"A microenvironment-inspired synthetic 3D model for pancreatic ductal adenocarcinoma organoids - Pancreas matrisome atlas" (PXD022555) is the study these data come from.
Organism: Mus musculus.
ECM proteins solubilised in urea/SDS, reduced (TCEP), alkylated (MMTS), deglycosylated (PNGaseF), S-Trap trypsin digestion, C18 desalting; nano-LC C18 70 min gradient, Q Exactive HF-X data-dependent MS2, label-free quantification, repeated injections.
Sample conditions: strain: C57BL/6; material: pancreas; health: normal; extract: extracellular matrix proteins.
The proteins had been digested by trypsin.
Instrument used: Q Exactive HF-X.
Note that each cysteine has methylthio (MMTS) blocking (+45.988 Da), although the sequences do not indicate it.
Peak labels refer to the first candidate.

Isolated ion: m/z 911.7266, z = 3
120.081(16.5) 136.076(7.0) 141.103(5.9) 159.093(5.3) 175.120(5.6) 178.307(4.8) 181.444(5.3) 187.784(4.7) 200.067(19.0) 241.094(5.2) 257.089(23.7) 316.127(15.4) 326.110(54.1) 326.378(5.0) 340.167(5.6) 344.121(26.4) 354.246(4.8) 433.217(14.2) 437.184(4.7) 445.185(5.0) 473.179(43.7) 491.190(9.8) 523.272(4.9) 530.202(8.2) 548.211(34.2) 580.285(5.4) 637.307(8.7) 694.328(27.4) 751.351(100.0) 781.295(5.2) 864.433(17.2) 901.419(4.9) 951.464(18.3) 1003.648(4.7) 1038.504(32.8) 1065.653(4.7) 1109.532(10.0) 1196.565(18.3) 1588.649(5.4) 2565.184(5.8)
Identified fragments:
175.120: y1 +R
433.217: y5
580.285: y6 +F
637.307: y7 +G
694.328: y8 +G
751.351: y9 +G
864.433: y10 +L
951.464: y11 +S
1038.504: y12 +S
1109.532: y13 +A
1196.565: y14 +S
200.067: b3 +[+27.9949]-GGG
257.089: b4 +G
344.121: b5 +S
491.190: b6 +F
548.211: b7 +G
326.110: b5-18
473.179: b6-18
530.202: b7-18
316.127: a5
120.081: immonium F
136.076: immonium Y
Peptide matches: {"[+27.9949]-GGGGSFGYSYGGGSGGGFSASSLGGGFGGGSR": 0.90}
PTMs: formylation on the N-terminus
Chemical formula: C116H161N35O43
Mass error: +3.4 ppm
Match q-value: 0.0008
Organism: Homo sapiens
Order taken from the database: G1-G3, Y8-F18, G28-S31